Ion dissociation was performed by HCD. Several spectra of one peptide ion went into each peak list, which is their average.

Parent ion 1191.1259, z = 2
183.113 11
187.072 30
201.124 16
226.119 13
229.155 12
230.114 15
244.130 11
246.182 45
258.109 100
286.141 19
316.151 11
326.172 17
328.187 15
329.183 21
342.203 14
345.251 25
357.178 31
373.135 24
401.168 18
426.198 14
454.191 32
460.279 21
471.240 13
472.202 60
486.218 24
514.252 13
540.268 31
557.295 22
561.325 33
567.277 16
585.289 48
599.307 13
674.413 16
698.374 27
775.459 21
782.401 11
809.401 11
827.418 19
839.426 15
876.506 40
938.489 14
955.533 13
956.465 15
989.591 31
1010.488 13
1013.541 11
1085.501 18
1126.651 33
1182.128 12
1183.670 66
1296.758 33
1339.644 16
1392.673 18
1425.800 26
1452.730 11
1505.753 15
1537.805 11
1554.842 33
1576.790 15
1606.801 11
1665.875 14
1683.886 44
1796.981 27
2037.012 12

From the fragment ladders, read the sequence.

The neutral mass is 2380.237 Da for the 2+ precursor at m/z 1191.1259.

Beginning at water plus a proton (19.018), read the y ions from the C-terminus:
y2 246.182: +227.164 = a gap consistent with K + V
y3 345.251: +99.069 = V
y4 460.279: +115.028 = D
y5 561.325: +101.046 = T
y6 674.413: +113.088 = L/I
y7 775.459: +101.046 = T
y8 876.506: +101.047 = T
y9 989.591: +113.085 = L/I
y10 1126.651: +137.060 = H
y11 1183.670: +57.019 = G
y12 1296.758: +113.088 = L/I
y13 1425.800: +129.042 = E
y14 1554.842: +129.042 = E
y15 1683.886: +129.044 = E
y16 1796.981: +113.095 = L/I
From the last y ion up to MH+: 584.26 = residues left unassigned

In the b series, reading runs from the N-terminus and begins at a proton (1.007):
b 258.109: +257.102 = a gap consistent with A + W, or E + Q
b 357.178: +99.069 = V
b 472.202: +115.024 = D
b 585.289: +113.087 = L/I
b 698.374: +113.085 = L/I
b 827.418: +129.044 = E
b 956.465: +129.047 = E
b 1085.501: +129.036 = E
b 1392.673: +307.172 = residues left unassigned
b 1505.753: +113.080 = L/I
b 1606.801: +101.048 = T
b 2037.012: +430.211 = residues left unassigned
The whole peptide (MH+ - H2O) lies 326.22 above the last b ion, matching residues left unassigned

Result: [gap 257.102]VDLLEEELGHLTTLTDV[gap 227.164], incomplete where a mass is shown. Any L could be I.

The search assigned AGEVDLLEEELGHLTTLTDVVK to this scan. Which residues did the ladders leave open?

257.102 Da is AGE, whose residues add up to 257.101.
227.164 Da is VK, whose residues add up to 227.163.
Its calculated mass is 2380.237 Da, and the precursor gives 2380.237.

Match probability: 99%
Annotated peaks: b3 = 258.11 | y11 = 1183.67 | b5 = 472.20 | b6 = 585.29 | y2 = 246.18 | y15 = 1683.89 | y8 = 876.51 | y14 = 1554.84 | y12 = 1296.76 | y5 = 561.33 | y10 = 1126.65 | b5-H2O = 454.19 | y9 = 989.59 | b4 = 357.18 | internal GE = 187.07 | y16 = 1796.98 | b7 = 698.37 | y13 = 1425.80 | y3 = 345.25 | a6 = 557.30 | y4 = 460.28 | y7 = 775.46 | a4 = 329.18 | b8 = 827.42 | internal GEV = 286.14 | b10 = 1085.50 | internal GEVD = 401.17 | b13 = 1392.67 | b6-H2O = 567.28 | y6 = 674.41 | a3 = 230.11 | b14 = 1505.75 | internal VDL = 328.19 | b9 = 956.47 | internal DLL = 342.20 | y15-H2O = 1665.88 | internal DLLE = 471.24 | y17^2 = 955.53 | b19 = 2037.01 | precursor-H2O^2 = 1182.13 | y2-NH3 = 229.16 | b15 = 1606.80 | internal TDV = 316.15 | b8-H2O = 809.40 | y14-NH3 = 1537.81